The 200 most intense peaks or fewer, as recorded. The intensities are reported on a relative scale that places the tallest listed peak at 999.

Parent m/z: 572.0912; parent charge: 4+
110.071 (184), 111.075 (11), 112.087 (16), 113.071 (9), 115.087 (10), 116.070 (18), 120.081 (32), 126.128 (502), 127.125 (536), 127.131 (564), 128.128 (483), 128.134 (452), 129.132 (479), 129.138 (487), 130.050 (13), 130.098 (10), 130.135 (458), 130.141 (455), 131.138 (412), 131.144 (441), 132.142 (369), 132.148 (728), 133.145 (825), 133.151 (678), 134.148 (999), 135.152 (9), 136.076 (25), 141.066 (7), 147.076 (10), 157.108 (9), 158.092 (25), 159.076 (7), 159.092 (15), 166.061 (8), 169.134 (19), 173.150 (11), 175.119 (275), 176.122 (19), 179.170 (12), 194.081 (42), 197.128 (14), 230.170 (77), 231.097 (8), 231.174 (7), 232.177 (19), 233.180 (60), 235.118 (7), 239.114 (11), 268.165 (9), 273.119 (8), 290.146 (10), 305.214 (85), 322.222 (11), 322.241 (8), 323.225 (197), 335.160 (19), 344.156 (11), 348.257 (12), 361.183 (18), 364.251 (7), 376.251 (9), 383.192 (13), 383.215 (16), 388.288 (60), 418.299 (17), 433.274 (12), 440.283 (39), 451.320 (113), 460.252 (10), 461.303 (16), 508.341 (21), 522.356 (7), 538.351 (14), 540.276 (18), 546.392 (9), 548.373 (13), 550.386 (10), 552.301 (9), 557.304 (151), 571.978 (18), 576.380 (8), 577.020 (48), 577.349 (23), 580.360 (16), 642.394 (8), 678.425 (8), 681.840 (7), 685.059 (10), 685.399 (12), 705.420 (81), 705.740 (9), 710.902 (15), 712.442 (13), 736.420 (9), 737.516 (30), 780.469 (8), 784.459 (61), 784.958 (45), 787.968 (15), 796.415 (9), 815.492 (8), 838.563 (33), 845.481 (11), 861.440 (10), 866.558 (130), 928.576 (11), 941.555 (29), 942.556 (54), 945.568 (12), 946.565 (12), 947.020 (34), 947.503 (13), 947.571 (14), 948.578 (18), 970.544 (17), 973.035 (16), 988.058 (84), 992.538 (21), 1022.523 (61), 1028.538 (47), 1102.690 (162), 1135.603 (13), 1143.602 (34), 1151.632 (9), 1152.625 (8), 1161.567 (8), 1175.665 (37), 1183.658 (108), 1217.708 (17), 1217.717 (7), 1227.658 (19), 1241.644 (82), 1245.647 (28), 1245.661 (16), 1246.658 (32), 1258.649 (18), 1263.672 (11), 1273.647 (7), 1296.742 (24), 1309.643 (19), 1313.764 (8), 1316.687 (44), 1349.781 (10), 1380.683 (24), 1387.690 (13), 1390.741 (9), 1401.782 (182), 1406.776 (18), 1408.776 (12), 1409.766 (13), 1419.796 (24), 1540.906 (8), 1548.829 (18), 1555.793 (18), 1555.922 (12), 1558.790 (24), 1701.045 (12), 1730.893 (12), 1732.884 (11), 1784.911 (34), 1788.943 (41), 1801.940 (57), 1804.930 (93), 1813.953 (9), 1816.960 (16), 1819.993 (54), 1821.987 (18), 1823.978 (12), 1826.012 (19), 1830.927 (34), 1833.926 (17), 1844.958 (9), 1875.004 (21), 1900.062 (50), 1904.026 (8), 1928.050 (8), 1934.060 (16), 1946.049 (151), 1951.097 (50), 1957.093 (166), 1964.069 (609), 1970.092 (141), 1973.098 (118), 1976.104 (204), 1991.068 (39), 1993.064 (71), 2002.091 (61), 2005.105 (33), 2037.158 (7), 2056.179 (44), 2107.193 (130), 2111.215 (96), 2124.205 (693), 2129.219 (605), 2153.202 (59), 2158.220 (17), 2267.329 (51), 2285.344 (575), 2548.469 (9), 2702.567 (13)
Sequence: (tmtpro)-K(tmtpro)EW(ox)DLK(tmtpro)PVADR
Conf.: highly likely, 90%
Next best: none
Chemical formula: C85[13C]21H172N20[15N]6O28
Calculated mass: 2284.3361 Da
Error: -0.2 ppm
Share of listed intensity explained: 63%
Backbone bonds with an ion: 10 of 10
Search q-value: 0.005
Measured neutral mass: 2284.336 Da
Labelled peaks: 134.148 -> tag reporter; 133.145 -> tag reporter; 132.148 -> tag reporter; 133.151 -> tag reporter; 2285.344 -> precursor; 127.131 -> tag reporter; 127.125 -> tag reporter; 126.128 -> tag reporter; 129.138 -> tag reporter; 128.128 -> tag reporter; 129.132 -> tag reporter; 130.135 -> tag reporter; 130.141 -> tag reporter; 128.134 -> tag reporter; 131.144 -> tag reporter; 131.138 -> tag reporter; 132.142 -> tag reporter; 175.119 -> y1; 1401.782 -> y9-H2O; 1102.690 -> y7; 557.304 -> y5; 866.558 -> b2; 1183.658 -> b4; 2111.215 -> b10; 305.214 -> tag ion; 577.020 -> b6^3; 838.563 -> a2; 737.516 -> b1; 158.092 -> y1-NH3; 1419.796 -> y9; 1296.742 -> b5; 577.349 -> b6^3+i; 176.122 -> y1+i; 540.276 -> y5-NH3; 361.183 -> y3; 1548.829 -> y10; 1217.708 -> y8; 112.087 -> imm. R-NH3; 159.092 -> imm. W; 344.156 -> y3-NH3; 460.252 -> y4; 290.146 -> y2; 157.108 -> y1-H2O; 135.152 -> tag reporter; 642.394 -> b8^3; 273.119 -> y2-NH3

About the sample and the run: Organism of origin: Rattus norvegicus. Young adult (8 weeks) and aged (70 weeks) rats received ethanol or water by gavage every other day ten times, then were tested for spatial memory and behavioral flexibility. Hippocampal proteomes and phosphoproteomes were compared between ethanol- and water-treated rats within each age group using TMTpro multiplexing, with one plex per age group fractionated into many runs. Sample details: material: hippocampus; time: young adult (8 weeks old at start); tmt mix: ethanol gavage and water gavage rats; fraction: 7. Protease for the digest: trypsin. Acquired on Q Exactive HF.